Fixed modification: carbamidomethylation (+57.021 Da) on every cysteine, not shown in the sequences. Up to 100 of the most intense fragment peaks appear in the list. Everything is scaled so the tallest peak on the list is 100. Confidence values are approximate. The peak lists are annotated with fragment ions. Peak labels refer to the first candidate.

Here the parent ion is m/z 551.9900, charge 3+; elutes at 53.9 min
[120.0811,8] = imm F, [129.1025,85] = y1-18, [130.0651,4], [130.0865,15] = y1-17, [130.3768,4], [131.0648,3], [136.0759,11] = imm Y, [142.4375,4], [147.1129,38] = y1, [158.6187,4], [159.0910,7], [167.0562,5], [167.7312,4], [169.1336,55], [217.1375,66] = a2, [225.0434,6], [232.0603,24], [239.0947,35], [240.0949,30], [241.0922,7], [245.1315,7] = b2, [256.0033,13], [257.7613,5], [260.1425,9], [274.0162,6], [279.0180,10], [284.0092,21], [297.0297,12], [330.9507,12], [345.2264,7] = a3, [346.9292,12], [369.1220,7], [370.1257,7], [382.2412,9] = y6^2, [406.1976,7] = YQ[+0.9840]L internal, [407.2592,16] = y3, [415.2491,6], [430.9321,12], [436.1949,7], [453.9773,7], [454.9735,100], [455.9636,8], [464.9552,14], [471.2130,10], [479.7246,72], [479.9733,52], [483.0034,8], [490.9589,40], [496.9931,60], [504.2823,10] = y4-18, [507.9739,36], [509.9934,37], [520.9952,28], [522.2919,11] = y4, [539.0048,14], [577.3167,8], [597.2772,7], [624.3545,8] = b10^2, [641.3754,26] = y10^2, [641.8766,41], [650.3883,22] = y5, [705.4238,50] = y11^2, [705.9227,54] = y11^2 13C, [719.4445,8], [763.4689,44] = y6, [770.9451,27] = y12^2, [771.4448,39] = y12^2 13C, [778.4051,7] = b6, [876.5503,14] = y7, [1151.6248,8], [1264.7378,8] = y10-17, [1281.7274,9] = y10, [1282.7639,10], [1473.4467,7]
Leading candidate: IMKYQ[+0.9840]LLLKDFLK
Confidence: 0.90
Next best: none found
Modifications: deamidation on Q5; Matched intensity: 40%; Backbone bonds with an ion: 9 of 12

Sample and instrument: Sample from Homo sapiens. enzyme=trypsin. How were the ions fragmented? By HCD.